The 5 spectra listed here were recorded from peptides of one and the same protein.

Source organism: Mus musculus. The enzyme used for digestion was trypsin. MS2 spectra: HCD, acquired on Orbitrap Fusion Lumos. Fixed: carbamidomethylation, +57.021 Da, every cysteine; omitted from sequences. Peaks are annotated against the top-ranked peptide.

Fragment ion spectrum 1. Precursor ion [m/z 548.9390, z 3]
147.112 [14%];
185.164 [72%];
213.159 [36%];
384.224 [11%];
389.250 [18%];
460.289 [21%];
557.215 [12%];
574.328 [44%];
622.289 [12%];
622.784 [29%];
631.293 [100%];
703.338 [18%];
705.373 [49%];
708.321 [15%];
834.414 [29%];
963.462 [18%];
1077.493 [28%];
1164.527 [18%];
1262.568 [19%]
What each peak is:
147.11 → y1
389.25 → y2
460.29 → y3
574.33 → y4
705.37 → y5
834.41 → y6
963.46 → y7
1077.49 → y8
1164.53 → y9
631.29 → y10 2+
213.16 → b2
384.22 → b4
622.29 → y10-H2O 2+
622.78 → y10-NH3 2+
708.32 → y12-NH3 2+
185.16 → a2
557.22 → internal PSNEE
Rank 1: VLGNPSNEEMNAK[GG]K
Estimated confidence: 0.99

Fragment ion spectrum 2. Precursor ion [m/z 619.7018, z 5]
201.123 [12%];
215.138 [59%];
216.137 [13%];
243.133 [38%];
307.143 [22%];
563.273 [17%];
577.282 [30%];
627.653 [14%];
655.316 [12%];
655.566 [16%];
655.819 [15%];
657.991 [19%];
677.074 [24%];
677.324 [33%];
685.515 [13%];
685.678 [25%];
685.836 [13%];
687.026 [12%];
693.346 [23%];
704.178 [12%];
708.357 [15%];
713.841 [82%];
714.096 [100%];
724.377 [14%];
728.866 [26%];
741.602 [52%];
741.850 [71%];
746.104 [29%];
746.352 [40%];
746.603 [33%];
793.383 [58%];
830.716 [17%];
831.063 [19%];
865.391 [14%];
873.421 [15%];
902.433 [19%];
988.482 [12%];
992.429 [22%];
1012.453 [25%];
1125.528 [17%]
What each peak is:
307.14 → y2
865.39 → y7
1012.45 → y8
1125.53 → y9
563.27 → y9 2+
693.35 → y11 2+
728.87 → y12 2+
793.38 → y13 2+
988.48 → y16 2+
830.72 → y20 3+
873.42 → y21 3+
902.43 → y22 3+
243.13 → b2
746.35 → b12-H2O 2+
215.14 → a2
Rank 1: IEFSKEQQEDFKEAFLLFDRTGECK
Estimated confidence: 0.99

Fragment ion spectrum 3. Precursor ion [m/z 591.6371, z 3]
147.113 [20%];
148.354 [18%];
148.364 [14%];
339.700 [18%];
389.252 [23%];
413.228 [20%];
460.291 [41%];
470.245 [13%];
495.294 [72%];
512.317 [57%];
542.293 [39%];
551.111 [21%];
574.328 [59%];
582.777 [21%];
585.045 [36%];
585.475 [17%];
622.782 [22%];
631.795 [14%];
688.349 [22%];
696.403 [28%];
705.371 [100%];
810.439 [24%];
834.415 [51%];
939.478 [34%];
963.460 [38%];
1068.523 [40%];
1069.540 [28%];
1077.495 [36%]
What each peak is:
147.11 → y1
389.25 → y2
460.29 → y3
574.33 → y4
705.37 → y5
834.42 → y6
963.46 → y7
1077.50 → y8
582.78 → y9 2+
512.32 → b5
696.40 → b7
810.44 → b8
939.48 → b9
470.25 → b9 2+
1068.52 → b10
688.35 → y5-NH3
622.78 → y10-NH3 2+
495.29 → b5-NH3
339.70 → b7-H2O 2+
Rank 1: KVLGNPSNEEMNAK[GG]K
Estimated confidence: 0.95

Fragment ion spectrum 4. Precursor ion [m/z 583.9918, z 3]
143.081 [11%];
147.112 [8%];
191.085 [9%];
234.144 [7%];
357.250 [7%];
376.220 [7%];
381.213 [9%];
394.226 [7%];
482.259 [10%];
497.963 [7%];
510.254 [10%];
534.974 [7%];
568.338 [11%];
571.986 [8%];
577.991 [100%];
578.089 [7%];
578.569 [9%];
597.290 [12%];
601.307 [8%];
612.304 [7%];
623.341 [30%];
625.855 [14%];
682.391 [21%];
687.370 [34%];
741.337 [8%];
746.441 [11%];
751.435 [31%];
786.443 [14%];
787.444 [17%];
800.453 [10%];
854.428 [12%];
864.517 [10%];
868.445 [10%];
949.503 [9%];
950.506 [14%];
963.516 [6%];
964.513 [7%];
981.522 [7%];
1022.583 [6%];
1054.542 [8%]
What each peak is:
147.11 → y1
234.14 → y2
381.21 → y3
510.25 → y4
623.34 → y5
751.44 → y6
376.22 → y6 2+
864.52 → y7
1022.58 → y9
568.34 → y10 2+
625.86 → y11 2+
682.39 → y12 2+
746.44 → y13 2+
497.96 → y13 3+
482.26 → b4-H2O
597.29 → b5-H2O
868.45 → b8-H2O
981.52 → b9-H2O
577.99 → precursor-H2O 3+
Rank 1: EEKIDLSAIKIEFSK
Estimated confidence: 0.99

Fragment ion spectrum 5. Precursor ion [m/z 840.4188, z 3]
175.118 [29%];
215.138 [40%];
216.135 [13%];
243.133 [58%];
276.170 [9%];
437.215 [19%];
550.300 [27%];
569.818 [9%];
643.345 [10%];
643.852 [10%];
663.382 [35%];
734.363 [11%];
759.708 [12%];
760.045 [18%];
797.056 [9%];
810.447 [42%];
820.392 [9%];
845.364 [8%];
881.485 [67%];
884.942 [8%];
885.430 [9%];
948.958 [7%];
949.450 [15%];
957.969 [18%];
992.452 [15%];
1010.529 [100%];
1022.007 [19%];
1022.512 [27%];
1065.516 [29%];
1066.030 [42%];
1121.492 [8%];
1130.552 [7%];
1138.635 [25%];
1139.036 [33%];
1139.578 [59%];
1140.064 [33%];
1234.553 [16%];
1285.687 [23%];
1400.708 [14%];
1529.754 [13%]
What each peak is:
175.12 → y1
437.22 → y3
550.30 → y4
663.38 → y5
810.45 → y6
881.49 → y7
1010.53 → y8
1138.64 → y9
569.82 → y9 2+
1285.69 → y10
643.35 → y10 2+
1400.71 → y11
1529.75 → y12
957.97 → y15 2+
1022.01 → y16 2+
1065.52 → y17 2+
759.71 → y18 3+
243.13 → b2
734.36 → b6
1234.55 → b10
884.94 → y14-NH3 2+
948.96 → y15-H2O 2+
949.45 → y15-NH3 2+
1130.55 → y18-NH3 2+
215.14 → a2
216.14 → internal SK
276.17 → internal FK
643.85 → y10 2+ 13C
760.05 → y18 3+ 13C
1022.51 → y16 2+ 13C
Rank 1: IEFSKEQQEDFKEAFLLFDR
Estimated confidence: 0.99

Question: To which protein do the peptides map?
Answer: Myosin light chain 1/3, skeletal muscle isoform (Myl1, P05977).

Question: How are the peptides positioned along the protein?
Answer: EEKIDLSAIKIEFSK (29-43), IEFSKEQQEDFKEAFLLFDR (39-58), IEFSKEQQEDFKEAFLLFDRTGECK (39-63), KVLGNPSNEEMNAKK (87-101), VLGNPSNEEMNAKK (88-101).

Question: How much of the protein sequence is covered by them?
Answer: In residues: 50 of 188, or 27%.